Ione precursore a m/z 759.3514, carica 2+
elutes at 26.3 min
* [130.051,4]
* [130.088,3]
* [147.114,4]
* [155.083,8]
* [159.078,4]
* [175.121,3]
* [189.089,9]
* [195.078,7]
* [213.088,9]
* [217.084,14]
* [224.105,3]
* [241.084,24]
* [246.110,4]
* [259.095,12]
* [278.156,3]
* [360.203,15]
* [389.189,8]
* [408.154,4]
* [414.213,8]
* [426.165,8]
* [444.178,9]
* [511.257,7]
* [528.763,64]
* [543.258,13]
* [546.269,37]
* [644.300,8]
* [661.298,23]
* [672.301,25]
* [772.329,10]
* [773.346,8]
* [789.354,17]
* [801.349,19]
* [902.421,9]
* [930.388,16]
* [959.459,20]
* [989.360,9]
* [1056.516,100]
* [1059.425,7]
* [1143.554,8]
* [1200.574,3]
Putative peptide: SETGSPGLQN[Deamidated]GEGQR (confidence 0.99)
PTMs: deamidation on N10
Elemental formula: C59H96N20O27
Matched intensity: 63%
Bond coverage: 10 of 14
Neutral mass: 1516.688 Da
Fragment annotation:
  1056.516 y10
  528.763 y10^2
  546.269 y5
  661.298 y6
  959.459 y9
  789.354 y7
  360.203 y3
  217.084 b2
  772.329 y7-NH3
  189.089 a2
  444.178 b5-H2O
  155.083 int PG
  1143.554 y11
  511.257 int PGLQN[Deamidated]
  246.110 int TGS
  159.078 int TG
  175.121 y1
  1200.574 y12

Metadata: The origin of the sample is Homo sapiens. Note that fragmentation was by HCD.